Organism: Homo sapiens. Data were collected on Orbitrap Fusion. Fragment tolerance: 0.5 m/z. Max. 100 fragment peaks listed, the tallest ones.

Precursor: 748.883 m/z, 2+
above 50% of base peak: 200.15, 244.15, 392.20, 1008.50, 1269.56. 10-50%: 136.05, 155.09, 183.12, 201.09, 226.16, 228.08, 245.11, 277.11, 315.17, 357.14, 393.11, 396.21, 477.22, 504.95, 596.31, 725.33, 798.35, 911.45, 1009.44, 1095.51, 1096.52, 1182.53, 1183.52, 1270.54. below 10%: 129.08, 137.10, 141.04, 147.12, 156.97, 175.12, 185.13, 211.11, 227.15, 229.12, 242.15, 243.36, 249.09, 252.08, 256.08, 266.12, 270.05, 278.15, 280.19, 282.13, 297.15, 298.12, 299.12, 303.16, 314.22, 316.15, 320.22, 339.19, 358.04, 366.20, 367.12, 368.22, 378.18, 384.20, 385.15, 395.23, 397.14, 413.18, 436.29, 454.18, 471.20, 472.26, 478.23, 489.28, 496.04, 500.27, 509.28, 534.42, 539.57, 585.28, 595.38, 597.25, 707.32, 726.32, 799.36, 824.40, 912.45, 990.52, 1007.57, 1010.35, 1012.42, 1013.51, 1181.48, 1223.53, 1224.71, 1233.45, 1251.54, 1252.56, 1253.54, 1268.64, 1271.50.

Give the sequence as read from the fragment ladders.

The precursor at m/z 748.883 with charge 2+ has a neutral mass of 1495.751 Da.

The y-ion series, read from the C-terminus, with a start of 19.018 (water plus a proton):
y(n) 185.13: +166.11 = a gap that this step does not resolve
y(n) 242.15: +57.02 = G
y(n) 299.12: +56.97 = G
y(n) 396.21: +97.09 = P
y(n) 509.28: +113.07 = L/I
y(n) 596.31: +87.03 = S
y(n) 725.33: +129.02 = E
y(n) 824.40: +99.07 = V
y(n) 911.45: +87.05 = S
y(n) 1008.50: +97.05 = P
y(n) 1095.51: +87.01 = S
y(n) 1182.53: +87.02 = S
y(n) 1269.56: +87.03 = S
Beyond the last y ion, up to the whole peptide (MH+): 227.20 = maybe A + R, or K/Q + V, or L/I + N; order not shown

b series | from N-terminus | start H+ (1.007):
b2 228.08: +227.07 = maybe A + R, or K/Q + V, or L/I + N; order not shown
b3 315.17: +87.09 = S
b5 489.28: +174.11 = a mass that would fit S + S

Reading, N- to C-terminus: [227.07]SSSPSVESLPGG[166.11] (unresolved stretches are given as masses). Each L may be isoleucine.

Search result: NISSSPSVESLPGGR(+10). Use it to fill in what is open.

227.07 Da is NI, whose residues add up to 227.127.
166.11 Da is R(+10), whose residues add up to 166.109.
The peptide's calculated mass is 1495.751 Da.

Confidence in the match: 99%
Explained peaks:
- y10, 1008.50
- a2, 200.15
- y13, 1269.56
- y13 M+1, 1270.54
- b2, 228.08
- y10 M+1, 1009.44
- y4, 396.21
- y12, 1182.53
- y11, 1095.51
- y10²⁺, 504.95
- y7, 725.33
- y6, 596.31
- y12 M+1, 1183.52
- y9, 911.45
- y11 M+1, 1096.52
- b3, 315.17
- y13-NH3, 1252.56
- y1, 185.13
- y8, 824.40
- y4-H2O, 378.18
- b5-NH3, 472.26
- b3-H2O, 297.15
- y7 M+1, 726.32
- b5-H2O, 471.20
- y5, 509.28
- b2-NH3, 211.11
- y13-H2O, 1251.54
- b5, 489.28
- b4-H2O, 384.20
- y9 M+1, 912.45
- y2, 242.15
- b12-NH3, 1181.48
- y10-H2O, 990.52
- y4 M+1, 397.14
- y6 M+1, 597.25
- y13-NH3 M+1, 1253.54
- y3-NH3, 282.13
- y3, 299.12
- y7-H2O, 707.32